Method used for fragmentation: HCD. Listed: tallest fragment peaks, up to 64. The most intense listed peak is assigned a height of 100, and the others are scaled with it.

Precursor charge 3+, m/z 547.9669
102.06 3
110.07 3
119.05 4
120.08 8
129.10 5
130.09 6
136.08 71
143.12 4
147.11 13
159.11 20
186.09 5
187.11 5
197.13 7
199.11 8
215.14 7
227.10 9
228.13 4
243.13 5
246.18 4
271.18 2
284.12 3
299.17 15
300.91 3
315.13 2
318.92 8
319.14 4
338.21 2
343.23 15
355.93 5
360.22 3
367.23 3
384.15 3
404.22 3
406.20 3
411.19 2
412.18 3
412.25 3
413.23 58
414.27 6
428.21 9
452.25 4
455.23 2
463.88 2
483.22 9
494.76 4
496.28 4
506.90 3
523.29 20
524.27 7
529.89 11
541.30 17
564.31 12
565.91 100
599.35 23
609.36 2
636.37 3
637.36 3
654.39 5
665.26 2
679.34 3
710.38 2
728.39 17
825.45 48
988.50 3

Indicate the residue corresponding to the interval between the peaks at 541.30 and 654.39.
The gap equals 113.09 and corresponds to leucine or isoleucine (L/I), which has a residue mass of 113.08.

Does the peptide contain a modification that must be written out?
No reportable modification.

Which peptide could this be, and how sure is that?
ELINALYPEGQAPVK
Estimated confidence: 0.99

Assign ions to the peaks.
136.08 imm Y, 413.23 y8++, 825.45 y8, 599.35 y6, 523.29 b5-H2O, 541.30 b5, 728.39 y7, 343.23 y3, 299.17 internal INA, 147.11 y1, 483.22 internal PEGQA, 227.10 internal PE, 199.11 internal PE-CO, 197.13 internal PV, 524.27 b5-NH3, 215.14 a2, 130.09 y1-NH3, 414.27 y4, 129.10 y1-H2O, 654.39 b6, 186.09 internal NA, 243.13 b2, 228.13 internal IN, 494.76 y9++, 246.18 y2, 452.25 b4-H2O, 988.50 y9, 412.18 internal PEGQ, 102.06 a1, 412.25 internal LINA, 637.36 b6-NH3, 284.12 internal PEG, 404.22 y8-H2O++, 636.37 b6-H2O, 315.13 internal EGQ, 338.21 b3-H2O, 710.38 y7-H2O